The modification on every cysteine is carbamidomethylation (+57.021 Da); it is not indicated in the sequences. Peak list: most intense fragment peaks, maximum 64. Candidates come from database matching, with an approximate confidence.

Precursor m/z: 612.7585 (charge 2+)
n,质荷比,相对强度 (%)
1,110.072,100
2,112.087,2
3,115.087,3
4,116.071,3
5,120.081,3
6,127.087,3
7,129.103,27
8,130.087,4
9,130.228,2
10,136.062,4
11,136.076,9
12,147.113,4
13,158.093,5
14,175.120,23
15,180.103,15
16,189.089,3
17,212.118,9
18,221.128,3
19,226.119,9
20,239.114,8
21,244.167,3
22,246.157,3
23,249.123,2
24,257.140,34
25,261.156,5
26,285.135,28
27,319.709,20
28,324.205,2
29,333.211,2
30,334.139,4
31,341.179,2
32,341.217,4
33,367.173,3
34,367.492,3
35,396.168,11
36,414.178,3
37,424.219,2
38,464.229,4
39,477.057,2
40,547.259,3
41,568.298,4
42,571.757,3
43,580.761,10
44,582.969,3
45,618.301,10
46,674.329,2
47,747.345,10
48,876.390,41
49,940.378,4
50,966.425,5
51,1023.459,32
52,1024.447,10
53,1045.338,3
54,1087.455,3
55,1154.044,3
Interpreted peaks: 110.072 [immonium H]; 112.087 [immonium R-NH3]; 120.081 [immonium F]; 158.093 [y1-NH3]; 175.120 [y1]; 246.157 [y2]; 257.140 [a2]; 285.135 [b2]; 396.168 [b3-H2O]; 414.178 [b3]; 464.229 [y4]; 580.761 [prec-CH4SO 2+]; 618.301 [y6-CH4SO]; 747.345 [y7-CH4SO]; 876.390 [y8-CH4SO]; 1023.459 [y9-CH4SO]; 1087.455 [y9]
Best hit: HFEEAM(ox)SMAR
Estimated confidence: almost certain, 98%
Formula: C50H77N15O17S2; Precursor mass error: -3.2 ppm; Explained intensity: 62%; Bonds covered: 6 of 9; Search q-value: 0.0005; Protein match: Cell division control protein Cdc48 (NCU00018, U9W4Q2); Protein's organism: Neurospora crassa; Residues whose order the peaks leave open: E4-M6, S7-M8

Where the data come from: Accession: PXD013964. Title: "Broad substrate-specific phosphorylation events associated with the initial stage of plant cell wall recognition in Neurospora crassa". Sampled organism(s): Neurospora crassa. Sample details: strain: FGSC 2489; genotype: wild type; medium: Vogel's salts, pre-grown on 2% sucrose; treatment: D-xylose; dose: 2 mM; time: 2 minute. Protein digestion was performed with trypsin. The instrument used was Q Exactive.